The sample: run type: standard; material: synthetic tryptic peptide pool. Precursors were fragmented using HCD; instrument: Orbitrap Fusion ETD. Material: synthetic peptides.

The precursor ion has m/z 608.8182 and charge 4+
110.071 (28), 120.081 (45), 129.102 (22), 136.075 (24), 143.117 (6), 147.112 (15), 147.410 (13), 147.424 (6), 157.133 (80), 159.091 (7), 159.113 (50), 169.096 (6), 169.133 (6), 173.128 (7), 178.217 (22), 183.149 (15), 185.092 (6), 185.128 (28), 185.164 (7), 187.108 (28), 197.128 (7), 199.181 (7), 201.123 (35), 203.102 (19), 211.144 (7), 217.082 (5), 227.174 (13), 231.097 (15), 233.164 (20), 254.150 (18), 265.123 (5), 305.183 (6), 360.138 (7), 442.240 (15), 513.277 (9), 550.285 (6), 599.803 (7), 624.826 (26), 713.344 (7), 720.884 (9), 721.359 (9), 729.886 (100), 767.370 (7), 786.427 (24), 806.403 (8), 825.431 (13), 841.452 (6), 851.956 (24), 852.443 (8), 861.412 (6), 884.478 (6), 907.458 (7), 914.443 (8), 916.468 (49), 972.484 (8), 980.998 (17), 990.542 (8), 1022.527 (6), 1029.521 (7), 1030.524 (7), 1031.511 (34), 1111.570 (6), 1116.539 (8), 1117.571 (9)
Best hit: AISVTEEMLPIHQDELLAHTGK
Confidence in the match: 99%
Modifications: none
Monoisotopic mass: 2431.2417 Da
Error: +0.8 ppm
Matched intensity: 66%
Backbone bonds with an ion: 13 of 21
Observed mass: 2431.244 Da
Specificity: one end was not made by the enzyme
Stretches of unproven order: A1-I2, S3-V4, P10-I11, Q13-L17, T20-G21
Explained peaks:
110.071 H immonium
129.102 y1-H2O
147.112 y1
157.133 a2
173.128 internal-IS-CO
183.149 internal-LP-CO
185.128 b2
187.108 y2-NH3
199.181 internal-LL-CO
201.123 internal-IS
203.102 internal-TE-CO
211.144 internal-LP
227.174 internal-LL
231.097 internal-TE
254.150 b3-H2O
305.183 y3
360.138 internal-TEE
442.240 y4
513.277 y5
624.826 y11^2
720.884 y13-H2O^2
729.886 y13^2
786.427 y14^2
851.956 y15^2
861.412 b8
907.458 y16-H2O^2
916.468 y16^2
972.484 y17-NH3^2
980.998 y17^2
1022.527 y18-H2O^2
1031.511 y18^2
1111.570 y10